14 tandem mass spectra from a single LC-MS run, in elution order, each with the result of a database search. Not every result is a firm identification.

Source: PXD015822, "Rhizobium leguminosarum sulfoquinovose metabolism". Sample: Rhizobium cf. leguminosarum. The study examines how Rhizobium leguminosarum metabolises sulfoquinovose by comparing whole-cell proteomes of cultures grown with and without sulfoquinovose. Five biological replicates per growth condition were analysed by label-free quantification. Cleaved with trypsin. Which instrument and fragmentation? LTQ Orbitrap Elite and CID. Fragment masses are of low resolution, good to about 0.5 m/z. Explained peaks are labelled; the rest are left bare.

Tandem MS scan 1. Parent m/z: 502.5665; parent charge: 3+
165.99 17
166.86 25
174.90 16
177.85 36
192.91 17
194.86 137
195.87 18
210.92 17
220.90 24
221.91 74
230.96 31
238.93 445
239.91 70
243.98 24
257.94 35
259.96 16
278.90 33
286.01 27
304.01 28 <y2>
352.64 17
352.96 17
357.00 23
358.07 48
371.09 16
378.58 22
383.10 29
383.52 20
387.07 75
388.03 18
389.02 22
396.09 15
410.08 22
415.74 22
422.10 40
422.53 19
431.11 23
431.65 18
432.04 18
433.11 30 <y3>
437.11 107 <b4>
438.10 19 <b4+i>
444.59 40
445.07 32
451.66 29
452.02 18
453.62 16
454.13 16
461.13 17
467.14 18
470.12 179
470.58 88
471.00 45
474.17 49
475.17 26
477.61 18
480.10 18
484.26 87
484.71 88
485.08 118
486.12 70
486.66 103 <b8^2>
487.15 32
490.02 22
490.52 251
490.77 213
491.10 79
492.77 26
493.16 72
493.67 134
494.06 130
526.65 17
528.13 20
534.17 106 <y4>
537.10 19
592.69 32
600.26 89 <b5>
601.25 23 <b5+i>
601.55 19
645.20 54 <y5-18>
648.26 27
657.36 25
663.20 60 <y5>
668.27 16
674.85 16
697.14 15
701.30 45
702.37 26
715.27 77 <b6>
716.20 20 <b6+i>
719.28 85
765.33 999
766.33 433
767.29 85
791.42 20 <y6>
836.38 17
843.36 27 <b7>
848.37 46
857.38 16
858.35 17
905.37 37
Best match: HSVLYDQETEER [good]
Chemical formula: C63H96N18O25
Order not shown by the fragments: H1-L4, E11-R12

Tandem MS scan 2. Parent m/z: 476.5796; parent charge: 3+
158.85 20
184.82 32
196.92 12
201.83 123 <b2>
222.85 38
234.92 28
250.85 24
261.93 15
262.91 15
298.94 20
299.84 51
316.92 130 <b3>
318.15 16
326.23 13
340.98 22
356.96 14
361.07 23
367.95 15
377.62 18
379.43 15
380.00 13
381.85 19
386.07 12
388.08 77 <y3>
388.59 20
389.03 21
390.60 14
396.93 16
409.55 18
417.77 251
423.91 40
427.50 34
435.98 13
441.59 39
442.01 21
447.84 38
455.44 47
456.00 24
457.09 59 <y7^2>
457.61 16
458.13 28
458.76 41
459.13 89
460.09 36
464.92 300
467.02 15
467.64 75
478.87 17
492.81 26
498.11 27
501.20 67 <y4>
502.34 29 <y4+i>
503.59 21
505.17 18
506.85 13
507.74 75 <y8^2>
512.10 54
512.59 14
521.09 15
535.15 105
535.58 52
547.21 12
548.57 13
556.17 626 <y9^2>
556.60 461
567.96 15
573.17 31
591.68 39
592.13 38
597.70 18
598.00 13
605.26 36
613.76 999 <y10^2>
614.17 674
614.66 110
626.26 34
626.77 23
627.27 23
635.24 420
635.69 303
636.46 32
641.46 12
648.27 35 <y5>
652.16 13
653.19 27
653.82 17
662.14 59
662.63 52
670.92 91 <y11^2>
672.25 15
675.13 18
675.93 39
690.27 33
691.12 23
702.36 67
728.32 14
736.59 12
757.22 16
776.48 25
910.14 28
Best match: SNDPTHQFLIQK [firm]
Chemical formula: C63H98N18O20
Order not shown by the fragments: H6-Q7, I10-K12

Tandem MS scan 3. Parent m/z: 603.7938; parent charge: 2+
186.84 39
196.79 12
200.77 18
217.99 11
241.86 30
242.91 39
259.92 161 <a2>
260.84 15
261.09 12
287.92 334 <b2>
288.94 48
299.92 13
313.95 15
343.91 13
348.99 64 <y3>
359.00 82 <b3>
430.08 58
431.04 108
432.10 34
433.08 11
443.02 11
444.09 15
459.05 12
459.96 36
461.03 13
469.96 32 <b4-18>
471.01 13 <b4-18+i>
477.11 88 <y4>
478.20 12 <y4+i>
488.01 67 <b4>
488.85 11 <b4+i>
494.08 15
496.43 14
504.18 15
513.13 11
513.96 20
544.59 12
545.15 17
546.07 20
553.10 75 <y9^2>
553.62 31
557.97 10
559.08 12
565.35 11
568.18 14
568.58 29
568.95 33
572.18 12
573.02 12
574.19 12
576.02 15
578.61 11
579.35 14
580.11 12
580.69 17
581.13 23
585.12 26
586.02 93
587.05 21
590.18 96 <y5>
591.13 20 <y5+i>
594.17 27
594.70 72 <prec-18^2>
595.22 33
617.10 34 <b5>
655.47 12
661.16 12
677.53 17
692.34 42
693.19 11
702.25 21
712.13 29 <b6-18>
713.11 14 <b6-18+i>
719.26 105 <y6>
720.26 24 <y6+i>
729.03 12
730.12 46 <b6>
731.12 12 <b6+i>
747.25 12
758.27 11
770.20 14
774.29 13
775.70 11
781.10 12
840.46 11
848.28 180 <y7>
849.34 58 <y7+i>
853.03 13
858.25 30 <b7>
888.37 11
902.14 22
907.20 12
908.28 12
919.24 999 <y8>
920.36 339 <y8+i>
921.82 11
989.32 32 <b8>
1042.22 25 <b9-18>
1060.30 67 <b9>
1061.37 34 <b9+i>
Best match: TWAEEIQMAK [firm]
Chemical formula: C53H83N13O17S
Order not shown by the fragments: none

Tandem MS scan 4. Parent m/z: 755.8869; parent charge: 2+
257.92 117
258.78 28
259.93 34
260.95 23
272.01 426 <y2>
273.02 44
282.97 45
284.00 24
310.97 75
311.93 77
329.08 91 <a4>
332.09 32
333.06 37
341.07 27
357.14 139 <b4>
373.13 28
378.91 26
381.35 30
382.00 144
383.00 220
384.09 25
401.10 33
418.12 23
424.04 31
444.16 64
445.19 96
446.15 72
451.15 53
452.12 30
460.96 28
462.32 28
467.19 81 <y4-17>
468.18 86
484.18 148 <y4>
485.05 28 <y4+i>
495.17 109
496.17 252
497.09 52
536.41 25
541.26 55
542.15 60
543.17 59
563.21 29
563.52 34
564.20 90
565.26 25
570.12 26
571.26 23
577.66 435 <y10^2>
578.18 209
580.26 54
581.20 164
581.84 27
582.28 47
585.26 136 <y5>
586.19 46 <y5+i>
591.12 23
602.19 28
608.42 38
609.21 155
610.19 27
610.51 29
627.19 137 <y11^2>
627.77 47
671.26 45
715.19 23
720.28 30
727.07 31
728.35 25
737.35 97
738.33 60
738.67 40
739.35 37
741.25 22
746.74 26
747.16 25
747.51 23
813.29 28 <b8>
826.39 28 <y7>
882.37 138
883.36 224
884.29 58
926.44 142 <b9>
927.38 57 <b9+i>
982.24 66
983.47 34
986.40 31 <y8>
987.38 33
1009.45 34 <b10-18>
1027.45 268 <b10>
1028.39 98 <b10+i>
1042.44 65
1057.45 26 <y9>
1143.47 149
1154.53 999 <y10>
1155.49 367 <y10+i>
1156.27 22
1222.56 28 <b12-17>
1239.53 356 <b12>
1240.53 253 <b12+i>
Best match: SGLVPAC[Carbamidomethyl]QITPDPR [tentative] / SGLVPAC[Carbamidomethyl]QLTPDPR [tentative]
I/L variants: identical fragment masses.

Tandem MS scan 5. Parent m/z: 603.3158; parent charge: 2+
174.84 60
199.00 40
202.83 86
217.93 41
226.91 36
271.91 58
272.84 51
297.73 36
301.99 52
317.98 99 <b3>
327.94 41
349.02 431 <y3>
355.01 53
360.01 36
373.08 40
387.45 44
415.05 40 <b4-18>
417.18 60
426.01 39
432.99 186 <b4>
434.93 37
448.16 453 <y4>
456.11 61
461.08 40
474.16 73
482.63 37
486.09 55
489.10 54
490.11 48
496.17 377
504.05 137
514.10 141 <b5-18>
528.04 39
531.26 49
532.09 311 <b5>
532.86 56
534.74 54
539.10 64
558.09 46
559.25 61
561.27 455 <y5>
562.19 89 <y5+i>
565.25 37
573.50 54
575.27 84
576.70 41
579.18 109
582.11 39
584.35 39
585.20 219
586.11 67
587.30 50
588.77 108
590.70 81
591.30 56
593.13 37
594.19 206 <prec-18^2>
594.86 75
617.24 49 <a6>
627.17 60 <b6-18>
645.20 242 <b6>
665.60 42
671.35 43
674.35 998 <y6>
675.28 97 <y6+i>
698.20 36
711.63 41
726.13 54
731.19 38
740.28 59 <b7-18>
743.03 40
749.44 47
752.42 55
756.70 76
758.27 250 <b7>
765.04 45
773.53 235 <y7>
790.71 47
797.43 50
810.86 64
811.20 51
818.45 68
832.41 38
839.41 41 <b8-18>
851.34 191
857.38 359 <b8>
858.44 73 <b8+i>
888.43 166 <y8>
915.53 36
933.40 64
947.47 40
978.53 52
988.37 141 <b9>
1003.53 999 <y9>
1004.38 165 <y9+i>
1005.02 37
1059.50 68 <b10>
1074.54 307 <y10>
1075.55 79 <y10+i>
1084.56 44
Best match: MADDVLLVMAK [firm]
Chemical formula: C52H92N12O16S2
Order not shown by the fragments: none

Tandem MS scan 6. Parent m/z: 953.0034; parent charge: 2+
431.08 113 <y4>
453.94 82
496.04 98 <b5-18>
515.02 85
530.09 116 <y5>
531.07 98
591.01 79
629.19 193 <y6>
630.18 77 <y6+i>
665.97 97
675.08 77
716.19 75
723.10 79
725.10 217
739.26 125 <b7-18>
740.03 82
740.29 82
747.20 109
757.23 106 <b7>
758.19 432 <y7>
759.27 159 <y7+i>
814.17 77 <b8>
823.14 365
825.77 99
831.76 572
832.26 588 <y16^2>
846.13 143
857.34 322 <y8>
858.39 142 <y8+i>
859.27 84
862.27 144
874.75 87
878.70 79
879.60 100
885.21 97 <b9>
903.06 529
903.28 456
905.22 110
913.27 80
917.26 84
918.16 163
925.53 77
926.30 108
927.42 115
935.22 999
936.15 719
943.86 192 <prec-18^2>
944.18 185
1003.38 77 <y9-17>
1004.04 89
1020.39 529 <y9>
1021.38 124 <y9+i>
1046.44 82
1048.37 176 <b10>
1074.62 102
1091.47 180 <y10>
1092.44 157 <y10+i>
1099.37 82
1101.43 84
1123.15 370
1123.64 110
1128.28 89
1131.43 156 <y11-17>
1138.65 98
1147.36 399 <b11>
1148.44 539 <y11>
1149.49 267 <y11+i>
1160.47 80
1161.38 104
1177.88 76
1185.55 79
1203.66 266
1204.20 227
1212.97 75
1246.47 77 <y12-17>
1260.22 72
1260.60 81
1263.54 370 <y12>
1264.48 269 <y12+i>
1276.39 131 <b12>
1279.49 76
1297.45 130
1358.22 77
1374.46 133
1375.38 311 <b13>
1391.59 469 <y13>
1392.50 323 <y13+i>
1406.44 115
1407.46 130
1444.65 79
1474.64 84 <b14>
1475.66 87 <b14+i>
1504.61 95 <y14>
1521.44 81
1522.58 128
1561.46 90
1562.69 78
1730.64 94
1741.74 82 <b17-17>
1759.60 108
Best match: IETGIQDGAYVEVVNGLK [firm]
Chemical formula: C84H137N21O29
Order not shown by the fragments: I1-E2, T3-G4, N15-K18

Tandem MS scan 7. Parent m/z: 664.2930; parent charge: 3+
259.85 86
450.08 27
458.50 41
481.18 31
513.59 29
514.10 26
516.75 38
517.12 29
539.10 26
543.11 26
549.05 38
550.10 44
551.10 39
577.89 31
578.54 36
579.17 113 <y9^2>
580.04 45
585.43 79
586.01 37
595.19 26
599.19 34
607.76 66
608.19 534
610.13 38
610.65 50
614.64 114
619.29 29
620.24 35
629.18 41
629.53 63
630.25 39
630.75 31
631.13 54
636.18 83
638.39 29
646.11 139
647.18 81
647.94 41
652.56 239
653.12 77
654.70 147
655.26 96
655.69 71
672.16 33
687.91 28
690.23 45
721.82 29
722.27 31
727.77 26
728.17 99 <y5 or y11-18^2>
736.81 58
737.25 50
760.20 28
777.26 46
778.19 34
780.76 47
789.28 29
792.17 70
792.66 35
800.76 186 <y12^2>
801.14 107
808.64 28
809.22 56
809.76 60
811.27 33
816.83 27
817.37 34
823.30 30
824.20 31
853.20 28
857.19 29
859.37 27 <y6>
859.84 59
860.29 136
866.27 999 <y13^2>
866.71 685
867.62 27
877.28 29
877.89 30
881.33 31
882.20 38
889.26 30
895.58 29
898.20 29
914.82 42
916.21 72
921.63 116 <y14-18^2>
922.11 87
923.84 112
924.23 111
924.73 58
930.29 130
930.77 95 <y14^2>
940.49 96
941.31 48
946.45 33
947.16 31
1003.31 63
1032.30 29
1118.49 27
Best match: MQMQEWLQGMWTEHR [firm]
Chemical formula: C86H127N25O24S3
Order not shown by the fragments: Q4-W6, L7-G9, M10-R15

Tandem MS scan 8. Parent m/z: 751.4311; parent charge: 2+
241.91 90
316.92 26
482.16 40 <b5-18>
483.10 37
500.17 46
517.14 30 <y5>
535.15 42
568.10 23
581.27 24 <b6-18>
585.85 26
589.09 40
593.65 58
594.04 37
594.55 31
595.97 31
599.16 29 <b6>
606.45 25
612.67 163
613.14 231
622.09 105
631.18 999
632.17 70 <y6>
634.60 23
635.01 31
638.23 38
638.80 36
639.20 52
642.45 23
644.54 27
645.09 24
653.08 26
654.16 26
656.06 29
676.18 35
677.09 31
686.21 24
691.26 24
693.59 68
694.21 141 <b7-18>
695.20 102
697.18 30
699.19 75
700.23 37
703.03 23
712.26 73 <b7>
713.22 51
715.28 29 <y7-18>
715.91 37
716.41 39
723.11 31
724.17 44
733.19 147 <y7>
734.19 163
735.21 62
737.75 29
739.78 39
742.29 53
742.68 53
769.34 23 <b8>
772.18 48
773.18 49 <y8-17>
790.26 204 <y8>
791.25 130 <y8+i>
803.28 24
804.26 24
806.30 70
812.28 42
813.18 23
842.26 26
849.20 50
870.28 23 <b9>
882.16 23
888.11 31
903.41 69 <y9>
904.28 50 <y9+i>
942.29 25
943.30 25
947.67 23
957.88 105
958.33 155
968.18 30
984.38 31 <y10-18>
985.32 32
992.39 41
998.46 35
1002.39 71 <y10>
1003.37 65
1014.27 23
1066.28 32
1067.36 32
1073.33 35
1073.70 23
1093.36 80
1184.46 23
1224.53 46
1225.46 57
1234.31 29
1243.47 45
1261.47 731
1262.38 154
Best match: TLVSVVLGTDSLAAR [tentative] / TIVSVVLGTDSLAAR [tentative]
I/L variants: identical fragment masses.

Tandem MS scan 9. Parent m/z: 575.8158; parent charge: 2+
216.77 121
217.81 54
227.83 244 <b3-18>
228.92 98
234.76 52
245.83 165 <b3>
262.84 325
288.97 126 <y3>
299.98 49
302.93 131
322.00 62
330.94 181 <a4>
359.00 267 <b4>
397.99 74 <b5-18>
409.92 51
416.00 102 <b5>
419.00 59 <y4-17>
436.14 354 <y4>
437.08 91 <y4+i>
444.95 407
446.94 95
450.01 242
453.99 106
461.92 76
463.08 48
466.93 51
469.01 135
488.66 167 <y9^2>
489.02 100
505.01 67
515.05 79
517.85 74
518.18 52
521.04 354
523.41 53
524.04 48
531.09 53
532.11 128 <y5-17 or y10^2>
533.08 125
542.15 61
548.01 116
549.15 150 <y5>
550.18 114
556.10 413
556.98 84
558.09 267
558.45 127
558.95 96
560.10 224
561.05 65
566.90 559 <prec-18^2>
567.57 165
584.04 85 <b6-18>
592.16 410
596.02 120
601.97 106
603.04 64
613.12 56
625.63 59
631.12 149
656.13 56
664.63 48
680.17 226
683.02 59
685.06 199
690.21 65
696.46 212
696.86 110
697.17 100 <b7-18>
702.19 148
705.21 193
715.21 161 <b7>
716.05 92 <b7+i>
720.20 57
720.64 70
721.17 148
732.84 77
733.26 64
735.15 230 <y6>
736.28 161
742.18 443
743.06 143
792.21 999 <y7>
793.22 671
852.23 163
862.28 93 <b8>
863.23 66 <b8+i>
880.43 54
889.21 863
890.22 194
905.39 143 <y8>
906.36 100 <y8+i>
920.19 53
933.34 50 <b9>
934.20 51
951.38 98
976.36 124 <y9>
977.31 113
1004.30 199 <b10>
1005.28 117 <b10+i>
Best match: SSALGWLFAAK [firm]
Chemical formula: C55H83N13O14
Order not shown by the fragments: none

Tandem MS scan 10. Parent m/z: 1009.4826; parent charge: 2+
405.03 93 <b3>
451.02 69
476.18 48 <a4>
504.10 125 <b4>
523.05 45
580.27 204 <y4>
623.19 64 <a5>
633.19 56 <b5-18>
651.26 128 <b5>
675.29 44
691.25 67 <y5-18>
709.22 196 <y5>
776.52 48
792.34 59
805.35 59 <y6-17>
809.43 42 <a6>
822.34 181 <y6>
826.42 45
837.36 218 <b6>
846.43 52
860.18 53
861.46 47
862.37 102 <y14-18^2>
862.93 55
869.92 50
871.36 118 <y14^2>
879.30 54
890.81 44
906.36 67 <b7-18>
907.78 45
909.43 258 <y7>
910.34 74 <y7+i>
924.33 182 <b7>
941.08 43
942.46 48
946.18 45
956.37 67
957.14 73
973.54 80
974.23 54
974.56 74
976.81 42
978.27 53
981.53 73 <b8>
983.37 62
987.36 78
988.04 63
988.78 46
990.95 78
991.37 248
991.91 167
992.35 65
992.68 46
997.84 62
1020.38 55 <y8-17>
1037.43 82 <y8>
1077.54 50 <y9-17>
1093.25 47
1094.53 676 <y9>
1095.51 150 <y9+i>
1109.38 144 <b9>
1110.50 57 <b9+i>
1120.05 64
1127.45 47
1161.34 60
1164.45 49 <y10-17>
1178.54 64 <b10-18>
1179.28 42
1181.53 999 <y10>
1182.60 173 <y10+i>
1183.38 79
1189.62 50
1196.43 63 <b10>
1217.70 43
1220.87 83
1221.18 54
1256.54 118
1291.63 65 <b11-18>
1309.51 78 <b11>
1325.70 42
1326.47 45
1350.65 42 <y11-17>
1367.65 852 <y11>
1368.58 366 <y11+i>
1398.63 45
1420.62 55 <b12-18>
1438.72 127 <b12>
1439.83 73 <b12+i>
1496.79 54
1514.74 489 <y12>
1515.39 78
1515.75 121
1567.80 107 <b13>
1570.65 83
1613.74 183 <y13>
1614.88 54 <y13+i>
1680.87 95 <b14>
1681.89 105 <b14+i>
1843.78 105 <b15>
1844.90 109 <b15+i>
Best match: FEQVFWSGQSLEELYR [firm]
Chemical formula: C94H132N22O28
Order not shown by the fragments: F1-E2

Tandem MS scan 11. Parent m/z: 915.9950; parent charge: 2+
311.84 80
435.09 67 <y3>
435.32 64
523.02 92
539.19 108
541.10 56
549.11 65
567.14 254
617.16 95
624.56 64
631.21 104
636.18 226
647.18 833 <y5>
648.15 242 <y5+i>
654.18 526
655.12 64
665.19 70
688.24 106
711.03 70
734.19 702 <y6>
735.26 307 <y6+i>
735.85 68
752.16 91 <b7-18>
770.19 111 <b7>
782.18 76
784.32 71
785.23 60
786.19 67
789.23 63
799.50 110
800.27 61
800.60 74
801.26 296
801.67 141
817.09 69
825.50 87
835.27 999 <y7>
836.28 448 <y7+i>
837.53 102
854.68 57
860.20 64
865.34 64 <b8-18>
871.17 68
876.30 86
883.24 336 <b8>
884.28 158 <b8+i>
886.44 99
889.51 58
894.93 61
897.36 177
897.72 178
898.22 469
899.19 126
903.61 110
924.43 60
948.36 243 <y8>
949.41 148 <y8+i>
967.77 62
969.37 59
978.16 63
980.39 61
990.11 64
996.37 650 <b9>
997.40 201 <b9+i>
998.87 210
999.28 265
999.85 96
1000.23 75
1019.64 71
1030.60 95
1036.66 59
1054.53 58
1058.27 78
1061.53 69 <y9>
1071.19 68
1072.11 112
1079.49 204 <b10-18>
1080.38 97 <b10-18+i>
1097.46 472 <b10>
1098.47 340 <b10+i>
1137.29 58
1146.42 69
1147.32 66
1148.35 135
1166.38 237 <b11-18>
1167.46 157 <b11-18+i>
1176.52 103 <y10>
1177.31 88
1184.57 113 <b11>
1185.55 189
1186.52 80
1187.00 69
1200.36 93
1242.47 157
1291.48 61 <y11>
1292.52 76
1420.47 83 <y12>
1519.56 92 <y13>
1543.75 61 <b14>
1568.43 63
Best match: VIVVEDDLITSPDFLR [firm]
Chemical formula: C83H135N19O27
Order not shown by the fragments: V1-V3, P12-D13, L15-R16

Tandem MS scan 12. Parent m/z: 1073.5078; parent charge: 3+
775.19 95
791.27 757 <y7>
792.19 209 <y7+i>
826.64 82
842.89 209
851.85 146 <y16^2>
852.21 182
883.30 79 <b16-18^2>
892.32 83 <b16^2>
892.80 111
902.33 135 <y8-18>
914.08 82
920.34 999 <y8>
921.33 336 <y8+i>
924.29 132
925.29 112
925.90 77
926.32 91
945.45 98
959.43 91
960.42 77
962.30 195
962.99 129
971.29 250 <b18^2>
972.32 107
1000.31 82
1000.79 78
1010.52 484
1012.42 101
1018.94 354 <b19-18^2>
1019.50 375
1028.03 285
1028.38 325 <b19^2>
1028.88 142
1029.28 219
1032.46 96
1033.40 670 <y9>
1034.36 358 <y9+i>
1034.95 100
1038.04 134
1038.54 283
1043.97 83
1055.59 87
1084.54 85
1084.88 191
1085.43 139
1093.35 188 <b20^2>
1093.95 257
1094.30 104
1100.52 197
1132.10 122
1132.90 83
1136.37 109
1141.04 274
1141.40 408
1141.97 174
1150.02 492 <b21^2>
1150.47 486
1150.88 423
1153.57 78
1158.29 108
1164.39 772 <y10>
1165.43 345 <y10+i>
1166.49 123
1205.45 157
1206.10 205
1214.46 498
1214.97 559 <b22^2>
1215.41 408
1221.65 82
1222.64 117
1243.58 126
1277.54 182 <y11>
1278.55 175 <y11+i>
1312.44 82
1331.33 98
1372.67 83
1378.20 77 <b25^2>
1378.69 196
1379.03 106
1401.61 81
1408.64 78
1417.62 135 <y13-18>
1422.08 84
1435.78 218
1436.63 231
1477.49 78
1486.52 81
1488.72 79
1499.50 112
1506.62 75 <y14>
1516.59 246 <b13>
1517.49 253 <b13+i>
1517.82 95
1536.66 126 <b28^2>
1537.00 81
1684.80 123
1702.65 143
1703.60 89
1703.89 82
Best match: LIDC[Carbamidomethyl]GFHAPTMSWPVAGTLMIEPTESETK [firm]
Chemical formula: C142H220N34O45S3
Order not shown by the fragments: L1-W13, P14-V15, G17-T18, P23-E25, S26-T28

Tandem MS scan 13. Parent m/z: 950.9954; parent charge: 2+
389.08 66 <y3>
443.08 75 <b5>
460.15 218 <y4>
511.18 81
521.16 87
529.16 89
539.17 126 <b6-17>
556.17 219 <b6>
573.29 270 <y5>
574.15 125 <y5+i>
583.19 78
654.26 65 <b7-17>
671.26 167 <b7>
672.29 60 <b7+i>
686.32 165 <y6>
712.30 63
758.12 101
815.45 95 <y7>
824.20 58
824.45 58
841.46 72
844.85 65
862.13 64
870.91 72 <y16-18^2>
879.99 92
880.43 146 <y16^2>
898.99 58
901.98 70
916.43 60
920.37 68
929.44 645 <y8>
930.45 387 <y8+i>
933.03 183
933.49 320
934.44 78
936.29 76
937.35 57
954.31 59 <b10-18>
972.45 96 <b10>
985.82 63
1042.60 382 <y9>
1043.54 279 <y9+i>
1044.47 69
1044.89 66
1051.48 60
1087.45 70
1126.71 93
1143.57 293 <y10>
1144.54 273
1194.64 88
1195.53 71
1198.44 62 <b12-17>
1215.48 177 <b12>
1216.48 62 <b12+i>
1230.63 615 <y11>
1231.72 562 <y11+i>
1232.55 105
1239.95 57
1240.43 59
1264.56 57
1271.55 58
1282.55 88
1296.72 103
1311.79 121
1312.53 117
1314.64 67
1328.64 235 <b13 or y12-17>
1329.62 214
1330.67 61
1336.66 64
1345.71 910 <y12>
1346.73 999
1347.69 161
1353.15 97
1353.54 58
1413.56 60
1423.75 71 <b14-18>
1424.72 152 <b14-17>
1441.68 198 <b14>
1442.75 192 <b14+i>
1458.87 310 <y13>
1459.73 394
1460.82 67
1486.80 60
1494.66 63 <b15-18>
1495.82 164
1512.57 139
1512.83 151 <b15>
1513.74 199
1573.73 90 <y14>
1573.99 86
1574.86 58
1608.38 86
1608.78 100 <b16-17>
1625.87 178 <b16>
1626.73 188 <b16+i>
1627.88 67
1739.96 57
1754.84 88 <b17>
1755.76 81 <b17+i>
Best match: AAANDIDSTLNEILALEK [firm]
Chemical formula: C81H137N21O31
Order not shown by the fragments: A3-N4

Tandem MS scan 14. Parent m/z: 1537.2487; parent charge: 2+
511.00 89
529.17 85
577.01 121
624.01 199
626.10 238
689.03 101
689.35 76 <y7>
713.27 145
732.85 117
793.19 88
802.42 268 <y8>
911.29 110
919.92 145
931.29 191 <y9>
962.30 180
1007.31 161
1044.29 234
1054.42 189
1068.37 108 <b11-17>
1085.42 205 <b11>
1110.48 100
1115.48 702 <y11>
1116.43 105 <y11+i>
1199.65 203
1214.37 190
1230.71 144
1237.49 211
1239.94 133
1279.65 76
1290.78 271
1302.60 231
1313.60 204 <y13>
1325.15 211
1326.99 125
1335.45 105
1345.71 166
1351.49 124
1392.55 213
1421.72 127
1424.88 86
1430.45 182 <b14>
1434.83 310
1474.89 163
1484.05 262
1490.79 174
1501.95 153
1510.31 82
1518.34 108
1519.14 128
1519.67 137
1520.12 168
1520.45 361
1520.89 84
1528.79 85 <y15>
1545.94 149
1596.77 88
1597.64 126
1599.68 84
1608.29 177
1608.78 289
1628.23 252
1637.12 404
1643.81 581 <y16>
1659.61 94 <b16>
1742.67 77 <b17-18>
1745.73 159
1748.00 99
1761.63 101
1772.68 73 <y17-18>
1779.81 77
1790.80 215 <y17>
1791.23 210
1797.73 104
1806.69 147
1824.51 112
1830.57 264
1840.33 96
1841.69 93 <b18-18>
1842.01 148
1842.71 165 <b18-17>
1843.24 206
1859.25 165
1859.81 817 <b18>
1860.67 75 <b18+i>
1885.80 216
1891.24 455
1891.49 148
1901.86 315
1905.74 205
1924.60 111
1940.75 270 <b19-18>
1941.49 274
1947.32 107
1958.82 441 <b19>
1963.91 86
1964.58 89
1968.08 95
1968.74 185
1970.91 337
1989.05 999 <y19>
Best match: EIDEIAGNGDAPTFDNTVVALEIAGDALSR [firm]
Chemical formula: C131H209N35O50
Order not shown by the fragments: E1-A11, P12-T13, A20-L21, A24-R30